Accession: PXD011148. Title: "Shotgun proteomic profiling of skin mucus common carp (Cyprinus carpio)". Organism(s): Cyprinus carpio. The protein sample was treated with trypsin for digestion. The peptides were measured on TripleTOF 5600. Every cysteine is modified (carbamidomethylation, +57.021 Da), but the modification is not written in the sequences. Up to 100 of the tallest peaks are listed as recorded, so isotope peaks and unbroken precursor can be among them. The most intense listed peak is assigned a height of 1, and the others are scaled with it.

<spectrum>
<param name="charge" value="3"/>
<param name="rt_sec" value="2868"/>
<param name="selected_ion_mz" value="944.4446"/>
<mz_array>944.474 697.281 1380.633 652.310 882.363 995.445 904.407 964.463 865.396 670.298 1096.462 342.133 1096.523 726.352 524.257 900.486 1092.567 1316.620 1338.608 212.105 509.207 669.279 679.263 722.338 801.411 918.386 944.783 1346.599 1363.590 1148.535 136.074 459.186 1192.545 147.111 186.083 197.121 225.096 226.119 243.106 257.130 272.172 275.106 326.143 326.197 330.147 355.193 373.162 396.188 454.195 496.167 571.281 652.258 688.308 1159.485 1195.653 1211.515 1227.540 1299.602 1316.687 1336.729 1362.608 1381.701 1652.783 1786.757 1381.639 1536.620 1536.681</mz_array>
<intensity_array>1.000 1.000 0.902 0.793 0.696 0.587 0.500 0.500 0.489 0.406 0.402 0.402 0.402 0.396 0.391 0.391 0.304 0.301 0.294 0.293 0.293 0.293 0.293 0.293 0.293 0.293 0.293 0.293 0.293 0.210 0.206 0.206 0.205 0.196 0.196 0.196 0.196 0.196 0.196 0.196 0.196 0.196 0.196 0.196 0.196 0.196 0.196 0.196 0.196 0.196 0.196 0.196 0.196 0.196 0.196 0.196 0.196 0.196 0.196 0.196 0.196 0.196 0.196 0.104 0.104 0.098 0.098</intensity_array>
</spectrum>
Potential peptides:
#1 SHEEDVANLTNQISNSQVNVQM[Oxidation]ETK (0.90)
Mods: oxidation on M22; Elemental formula: C114H187N35O47S; Explained intensity: 41%; Backbone bonds with an ion: 11 of 24; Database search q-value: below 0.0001; Order taken from the database: S1-H2, E3-V6, A7-N8, T10-Q12, S14-N15, S16-Q17, N19-V20, Q21-T24
Fragment assignments: 697.281 -> b(6); 1380.633 -> y(12); 652.310 -> y(5); 882.363 -> b(8); 995.445 -> b(9); 964.463 -> y(8); 865.396 -> y(7); 726.352 -> b(13)^2; 900.486 -> y(8)-CH4SO; 1338.608 -> b(12); 679.263 -> b(6)-H2O; 801.411 -> y(7)-CH4SO; 1363.590 -> y(12)-NH3; 1192.545 -> b(11)-H2O; 147.111 -> y(1); 225.096 -> b(2); 326.143 -> a(3); 1362.608 -> y(12)-H2O; 1652.783 -> b(15); 1381.639 -> y(12) isotope